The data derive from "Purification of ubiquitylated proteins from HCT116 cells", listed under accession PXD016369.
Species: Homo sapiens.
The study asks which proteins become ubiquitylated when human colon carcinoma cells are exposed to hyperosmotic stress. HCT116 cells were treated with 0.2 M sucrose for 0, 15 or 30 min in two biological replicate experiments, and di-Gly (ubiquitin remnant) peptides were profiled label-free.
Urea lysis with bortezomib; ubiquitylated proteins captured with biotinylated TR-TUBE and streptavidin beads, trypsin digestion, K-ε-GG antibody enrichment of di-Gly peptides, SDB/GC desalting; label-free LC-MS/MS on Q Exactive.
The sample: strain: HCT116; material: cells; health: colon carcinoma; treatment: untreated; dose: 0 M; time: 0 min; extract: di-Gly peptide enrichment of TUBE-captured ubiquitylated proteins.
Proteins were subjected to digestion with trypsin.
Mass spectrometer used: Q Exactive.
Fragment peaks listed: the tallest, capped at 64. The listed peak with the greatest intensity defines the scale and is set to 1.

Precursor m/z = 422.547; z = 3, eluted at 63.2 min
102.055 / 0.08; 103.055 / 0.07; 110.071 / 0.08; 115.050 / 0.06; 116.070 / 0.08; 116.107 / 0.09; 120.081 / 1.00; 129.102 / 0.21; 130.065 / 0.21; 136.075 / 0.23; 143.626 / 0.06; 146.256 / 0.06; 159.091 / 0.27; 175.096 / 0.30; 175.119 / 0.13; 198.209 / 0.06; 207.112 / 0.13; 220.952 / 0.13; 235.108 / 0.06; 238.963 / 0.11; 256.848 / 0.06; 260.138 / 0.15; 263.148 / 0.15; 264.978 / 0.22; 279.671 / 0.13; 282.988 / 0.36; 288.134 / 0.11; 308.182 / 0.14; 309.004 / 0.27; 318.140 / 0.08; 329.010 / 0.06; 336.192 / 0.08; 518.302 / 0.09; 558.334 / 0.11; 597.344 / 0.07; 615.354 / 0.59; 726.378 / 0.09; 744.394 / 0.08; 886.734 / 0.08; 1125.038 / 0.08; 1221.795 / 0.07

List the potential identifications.
FSTWEPTK[+114.0429]R [0.99]

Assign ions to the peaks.
imm(E) at 102.055 | imm(F) at 120.081 | imm(W) at 159.091 | y(1) at 175.119 | a(2) at 207.112 | b(2) at 235.108 | int TW-CO at 260.138 | int TW at 288.134 | y(4)^2+ at 308.182 | b(3)-H2O at 318.140 | y(3) at 518.302 | y(4)-H2O at 597.344 | y(4) at 615.354 | y(5)-H2O at 726.378 | y(5) at 744.394

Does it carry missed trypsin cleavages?
No site was missed.

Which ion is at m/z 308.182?
m/z 308.182 is identified as y(4)^2+, representing the last 4 residues (PTKR), charge 2+.

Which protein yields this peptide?
Ubiquitin carboxyl-terminal hydrolase 22 (USP22, Q9UPT9), residues 145 to 153.

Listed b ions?
b2.